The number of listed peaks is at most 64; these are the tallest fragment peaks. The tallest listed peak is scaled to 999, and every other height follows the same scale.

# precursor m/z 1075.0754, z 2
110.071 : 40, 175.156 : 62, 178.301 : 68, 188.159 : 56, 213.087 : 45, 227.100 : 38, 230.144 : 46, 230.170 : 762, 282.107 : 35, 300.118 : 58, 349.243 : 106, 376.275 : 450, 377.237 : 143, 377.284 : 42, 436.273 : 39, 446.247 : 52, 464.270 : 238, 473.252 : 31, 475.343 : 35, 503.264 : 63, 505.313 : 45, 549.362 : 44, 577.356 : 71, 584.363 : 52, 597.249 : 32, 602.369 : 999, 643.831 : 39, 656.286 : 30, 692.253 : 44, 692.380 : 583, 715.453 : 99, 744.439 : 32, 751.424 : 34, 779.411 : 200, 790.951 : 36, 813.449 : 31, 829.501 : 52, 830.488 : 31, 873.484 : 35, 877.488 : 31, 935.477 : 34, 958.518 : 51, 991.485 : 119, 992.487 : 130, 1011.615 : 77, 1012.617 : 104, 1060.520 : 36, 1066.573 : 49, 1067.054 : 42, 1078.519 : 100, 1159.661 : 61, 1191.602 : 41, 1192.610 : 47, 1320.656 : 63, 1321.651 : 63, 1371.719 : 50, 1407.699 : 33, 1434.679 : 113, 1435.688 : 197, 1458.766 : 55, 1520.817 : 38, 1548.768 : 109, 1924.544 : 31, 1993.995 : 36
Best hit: [TMT6plex]-FSIDSPDSLENIPEK[TMT6plex]
P(correct): 99%
PTMs: a TMT 6/10/11-plex tag on the N-terminus and a TMT 6/10/11-plex tag on K15
Molecular formula: C90[13C]8H155N19[15N]2O32
Mass error: +0.3 ppm
Matched intensity: 73%
Cleavages seen: 13 of 14
Neutral mass: 2148.136 Da
Peptide ends: one end was not made by the enzyme
Stretches of unproven order: P6-D7
What each peak is: internal PD at 213.087, internal PE at 227.100, whole tag at 230.170, internal DSP-18 at 282.107, internal DSP at 300.118, a1 at 349.243, y1 at 376.275, b1 at 377.237, a2 at 436.273, b2 at 464.270, y2 at 505.313, a3 at 549.362, b3 at 577.356, y3-18 at 584.363, y3 at 602.369, internal PDSLEN at 656.286, b4 at 692.380, y4 at 715.453, b5 at 779.411, y5 at 829.501, b7 at 991.485, b7 13C at 992.487, b8-18 at 1060.520, precursor-17^2 at 1066.573, b8 at 1078.519, b9 at 1191.602, b9 13C at 1192.610, b10 at 1320.656, b10 13C at 1321.651, b11 at 1434.679

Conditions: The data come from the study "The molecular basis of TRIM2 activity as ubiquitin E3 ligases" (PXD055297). Species listed for the study: Homo sapiens and Mus musculus. Sample details: method: TMT isobaric labelling, high pH reversed-phase fractionation, nanoLC-MS/MS DDA; fraction: fraction 11. Proteins were cut into peptides with trypsin. MS2 fragmentation method: HCD.